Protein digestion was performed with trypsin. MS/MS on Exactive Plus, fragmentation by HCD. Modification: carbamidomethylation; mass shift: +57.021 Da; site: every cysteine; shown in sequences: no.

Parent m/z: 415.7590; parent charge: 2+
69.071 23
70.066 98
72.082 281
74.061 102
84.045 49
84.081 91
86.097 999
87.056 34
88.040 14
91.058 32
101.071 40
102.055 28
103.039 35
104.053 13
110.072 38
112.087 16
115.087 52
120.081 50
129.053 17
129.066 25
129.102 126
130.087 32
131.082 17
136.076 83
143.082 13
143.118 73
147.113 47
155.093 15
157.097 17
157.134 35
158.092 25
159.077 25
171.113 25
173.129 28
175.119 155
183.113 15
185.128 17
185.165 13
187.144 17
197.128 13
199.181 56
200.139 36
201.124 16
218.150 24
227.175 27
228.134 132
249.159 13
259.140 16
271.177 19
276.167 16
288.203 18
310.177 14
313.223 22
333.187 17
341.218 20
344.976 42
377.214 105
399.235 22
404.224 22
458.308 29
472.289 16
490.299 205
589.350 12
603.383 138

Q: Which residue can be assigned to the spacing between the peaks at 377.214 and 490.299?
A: The distance between the peaks is 113.085, which fits the residue mass of leucine or isoleucine (L/I), 113.084.

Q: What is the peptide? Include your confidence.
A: GGIILTTR, 0.99

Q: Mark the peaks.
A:
175.119  y1
276.167  y2
377.214  y3
490.299  y4
603.383  y5
228.134  b3
341.218  b4
158.092  y1-NH3
259.140  y2-NH3
472.289  y4-H2O
87.056  a2
200.139  a3
313.223  a4
143.118  int GI-CO
171.113  int GI
199.181  int II-CO
227.175  int II
74.061  imm(T)
86.097  imm(L/I)
112.087  imm(R-NH3)

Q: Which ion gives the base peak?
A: The peak at m/z 86.097 belongs to imm(L/I), i.e. the immonium ion of leucine or isoleucine.